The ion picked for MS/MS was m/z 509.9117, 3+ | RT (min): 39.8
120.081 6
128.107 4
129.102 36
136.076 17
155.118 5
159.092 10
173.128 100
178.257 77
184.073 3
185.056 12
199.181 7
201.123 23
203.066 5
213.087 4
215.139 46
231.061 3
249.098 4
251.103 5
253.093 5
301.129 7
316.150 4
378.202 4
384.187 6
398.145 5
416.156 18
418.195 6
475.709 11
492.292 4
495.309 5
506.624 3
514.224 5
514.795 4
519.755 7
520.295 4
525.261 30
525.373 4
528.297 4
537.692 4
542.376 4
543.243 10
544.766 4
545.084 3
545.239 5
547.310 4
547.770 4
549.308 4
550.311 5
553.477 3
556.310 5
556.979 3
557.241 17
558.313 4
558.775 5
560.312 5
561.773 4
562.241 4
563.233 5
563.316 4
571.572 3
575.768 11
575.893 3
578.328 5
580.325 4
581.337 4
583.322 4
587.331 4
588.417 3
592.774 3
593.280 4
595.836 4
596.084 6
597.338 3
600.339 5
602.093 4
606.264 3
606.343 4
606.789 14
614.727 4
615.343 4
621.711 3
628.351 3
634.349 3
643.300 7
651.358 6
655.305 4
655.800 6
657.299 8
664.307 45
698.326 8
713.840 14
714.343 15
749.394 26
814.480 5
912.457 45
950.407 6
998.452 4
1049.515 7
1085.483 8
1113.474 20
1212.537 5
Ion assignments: 215.14 [y2 +PV] | 378.20 [y3 +Y] | 749.39 [y6 +SRQ] | 912.46 [y7 +Y] | 1049.52 [y8 +H] | 525.26 [y8^2] | 606.79 [y9^2 +Y] | 664.31 [y10^2 +D] | 713.84 [y11^2 +V] | 201.12 [b2 +TV] | 316.15 [b3 +D] | 575.77 [b9^2] | 657.30 [b10^2 +Y] | 655.31 [y10-H2O^2] | 173.13 [a2] | 251.10 [internal YS] | 301.13 [internal YH] | 416.16 [internal DYH] | 136.08 [Y immonium] | 714.34 [y11^2 isotope]
Interpretation: TVDYHYSRQYPV
How sure: near certain
Other candidates: none in contention
Mods: none; Calculated monoisotopic mass: 1526.7154 Da; Precursor mass error: -1.4 ppm; Intensity explained: 46%; Bonds covered: 8 of 11; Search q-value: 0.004; Protein match: Semaphorin-6D (SEMA6D, Q8NFY4); Residues: 32-43

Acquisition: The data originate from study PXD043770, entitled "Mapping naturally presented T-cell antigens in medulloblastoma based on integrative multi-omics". Organism(s): Homo sapiens. The sample: material: brain tumor tissue; clinical group: medulloblastoma; extract: HLA class II immunoprecipitation (Tü39 and L243). No digest: the peptides were measured without adding a protease. Tandem mass spectra were obtained on Orbitrap Fusion Lumos by means of HCD fragmentation.